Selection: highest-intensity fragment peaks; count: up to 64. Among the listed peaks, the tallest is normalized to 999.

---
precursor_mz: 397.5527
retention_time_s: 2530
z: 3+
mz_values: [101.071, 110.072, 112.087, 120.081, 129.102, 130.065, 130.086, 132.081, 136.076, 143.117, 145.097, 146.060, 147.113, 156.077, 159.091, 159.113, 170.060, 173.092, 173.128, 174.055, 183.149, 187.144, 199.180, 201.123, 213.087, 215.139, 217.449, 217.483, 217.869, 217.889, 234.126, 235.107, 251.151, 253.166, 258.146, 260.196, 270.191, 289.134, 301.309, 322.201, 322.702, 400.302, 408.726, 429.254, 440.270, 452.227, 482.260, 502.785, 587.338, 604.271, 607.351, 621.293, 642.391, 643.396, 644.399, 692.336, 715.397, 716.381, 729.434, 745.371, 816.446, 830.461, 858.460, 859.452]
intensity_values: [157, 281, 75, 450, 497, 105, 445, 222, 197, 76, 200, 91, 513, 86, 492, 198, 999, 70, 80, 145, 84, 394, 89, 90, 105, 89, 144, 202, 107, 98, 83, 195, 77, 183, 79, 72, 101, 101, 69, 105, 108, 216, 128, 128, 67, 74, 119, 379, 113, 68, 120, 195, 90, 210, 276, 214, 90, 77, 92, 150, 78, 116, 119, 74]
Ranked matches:
* WFQARANGLK	firm
Modifications: none; Molecular formula: C55H83N17O13; Intensity explained: 31%; Bond coverage: 6 of 9; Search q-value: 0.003; Stretches of unproven order: A4-N7
Peak identities: 147.113: y1 | 260.196: y2 | 159.113: y3 2+ | 729.434: y7 | 429.254: y8 2+ | 502.785: y9 2+ | 129.102: y1-H2O | 130.086: y1-NH3 | 101.071: imm Q | 112.087: imm R-NH3 | 120.081: imm F | 159.091: imm W

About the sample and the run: Organism of origin: Mus musculus. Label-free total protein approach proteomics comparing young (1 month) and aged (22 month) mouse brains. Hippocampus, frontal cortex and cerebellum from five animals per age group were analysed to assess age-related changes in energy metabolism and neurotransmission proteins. Sample conditions: strain: C57BL/10J; extract: SDS lysate, MED FASP LysC and trypsin digest. Protease: trypsin. Spectra from Q Exactive HF, fragmentation method HCD.